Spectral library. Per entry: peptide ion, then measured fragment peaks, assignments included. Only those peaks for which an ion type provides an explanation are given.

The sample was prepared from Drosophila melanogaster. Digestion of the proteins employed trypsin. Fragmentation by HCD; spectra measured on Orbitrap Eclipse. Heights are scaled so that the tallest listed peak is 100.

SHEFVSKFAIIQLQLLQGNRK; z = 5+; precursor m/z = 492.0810
mass:225.098 abundance:63 label:b2+,
mass:242.150 abundance:85 label:int(IQ),
mass:354.141 abundance:44 label:b3+,
mass:470.273 abundance:59 label:y8-NH3++,
mass:474.277 abundance:65 label:y4+,
mass:478.785 abundance:39 label:y8++,
mass:501.208 abundance:36 label:b4+,
mass:517.258 abundance:48 label:b9++,
mass:535.327 abundance:75 label:y9++,
mass:573.801 abundance:54 label:b10++,
mass:590.845 abundance:52 label:y10-NH3++,
mass:591.344 abundance:58 label:y10-NH3++ iso1,
mass:600.277 abundance:49 label:b5+,
mass:602.336 abundance:100 label:y5+,
mass:715.420 abundance:80 label:y6+,
mass:828.503 abundance:60 label:y7+
Posterior probability: 99%

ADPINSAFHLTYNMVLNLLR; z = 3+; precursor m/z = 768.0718
mass:175.119 abundance:23 label:y1+,
mass:515.331 abundance:28 label:y4+,
mass:628.413 abundance:100 label:y5+,
mass:727.481 abundance:49 label:y6+,
mass:858.520 abundance:35 label:y7+,
mass:953.502 abundance:60 label:y16++,
mass:972.563 abundance:35 label:y8+,
mass:1135.629 abundance:57 label:y9+,
mass:1236.676 abundance:67 label:y10+,
mass:1349.758 abundance:46 label:y11+
Posterior probability: 99%

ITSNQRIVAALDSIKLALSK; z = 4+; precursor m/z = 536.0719
mass:187.144 abundance:39 label:a2+,
mass:215.139 abundance:23 label:b2+,
mass:234.145 abundance:24 label:y2+,
mass:418.266 abundance:12 label:y4+,
mass:426.307 abundance:11 label:int(IKLA),
mass:430.284 abundance:19 label:y8++,
mass:487.798 abundance:13 label:y9++,
mass:531.350 abundance:25 label:y5+,
mass:544.339 abundance:9 label:y10++,
mass:579.859 abundance:10 label:y11++,
mass:615.376 abundance:9 label:y12++,
mass:643.049 abundance:75 label:y18+++,
mass:659.445 abundance:35 label:y6+,
mass:676.732 abundance:100 label:y19+++,
mass:700.374 abundance:10 label:b6+,
mass:859.559 abundance:25 label:y8+,
mass:974.586 abundance:45 label:y9+,
mass:1087.671 abundance:14 label:y10+
Posterior probability: 99%